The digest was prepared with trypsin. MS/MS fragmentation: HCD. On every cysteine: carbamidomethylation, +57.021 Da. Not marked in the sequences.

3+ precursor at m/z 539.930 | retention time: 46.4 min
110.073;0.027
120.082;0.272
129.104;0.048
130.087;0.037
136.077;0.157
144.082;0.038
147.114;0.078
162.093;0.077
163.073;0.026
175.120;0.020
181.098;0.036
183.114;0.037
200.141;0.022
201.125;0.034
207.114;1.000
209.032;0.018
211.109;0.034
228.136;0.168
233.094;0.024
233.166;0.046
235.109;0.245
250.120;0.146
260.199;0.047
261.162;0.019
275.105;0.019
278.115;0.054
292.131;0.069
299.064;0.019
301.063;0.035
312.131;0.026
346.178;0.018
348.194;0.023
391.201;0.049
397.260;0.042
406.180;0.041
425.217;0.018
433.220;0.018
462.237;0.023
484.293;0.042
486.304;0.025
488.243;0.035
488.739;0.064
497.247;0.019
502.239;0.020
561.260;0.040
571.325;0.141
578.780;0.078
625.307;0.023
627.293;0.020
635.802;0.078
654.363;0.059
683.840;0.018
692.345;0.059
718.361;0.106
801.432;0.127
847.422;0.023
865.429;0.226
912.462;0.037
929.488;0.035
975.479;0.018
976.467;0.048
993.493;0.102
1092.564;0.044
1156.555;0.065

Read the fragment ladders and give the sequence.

Precursor m/z 539.930 at 3+ works out to 1616.768 Da neutral mass.

Take water plus a proton (19.018) as the start and read the y series from the C-terminus:
y1 147.114: +128.096 = K
y2 260.199: +113.085 = L/I
y3 397.260: +137.061 = H
y4 484.293: +87.033 = S
y5 571.325: +87.032 = S
y6 718.361: +147.036 = M(+15.99)
y7 865.429: +147.068 = F
y8 993.493: +128.064 = Q
y9 1156.555: +163.062 = Y
Taking the last y ion from MH+ leaves 461.22 = residues left unassigned

From a start of one proton (1.007), the b ions read from the N-terminal end:
b2 235.109: +234.102 = a gap consistent with A + Y, or F + S, or H + P
b3 348.194: +113.085 = L/I
b4 462.237: +114.043 = N
b5 625.307: +163.070 = Y

That gives [gap 234.102]LNYQFM(+15.99)SSHLK; these steps do not settle the rest. L = Leu or Ile.

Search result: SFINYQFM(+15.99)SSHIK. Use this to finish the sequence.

234.102: SF, 234.100 by calculation
Peptide mass: 1616.766 Da (calculated).

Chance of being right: 90%
Peaks accounted for: 110.07 = immonium H; 120.08 = immonium F; 129.10 = y_1-H2O; 130.09 = y_1-NH3; 136.08 = immonium Y; 147.11 = y_1; 200.14 = int IN-CO; 207.11 = a_2; 228.14 = int IN; 233.17 = int FI-CO; 235.11 = b_2; 250.12 = int NY-CO; 260.20 = y_2; 261.16 = int FI; 278.12 = int NY; 292.13 = int YQ; 312.13 = int SSH; 348.19 = b_3; 391.20 = int INY; 397.26 = y_3; 425.22 = int SSHI; 433.22 = y_7++; 462.24 = b_4; 484.29 = y_4; 488.24 = y_8-H2O++; 488.74 = y_8-NH3++; 497.25 = y_8++; 571.33 = y_5; 578.78 = y_9++; 625.31 = b_5; 627.29 = y_10-NH3++; 635.80 = y_10++; 654.36 = y_6-CH4SO; 692.35 = y_11++; 718.36 = y_6; 801.43 = y_7-CH4SO; 847.42 = y_7-H2O; 865.43 = y_7; 929.49 = y_8-CH4SO; 975.48 = y_8-H2O; 976.47 = y_8-NH3; 993.49 = y_8; 1156.56 = y_9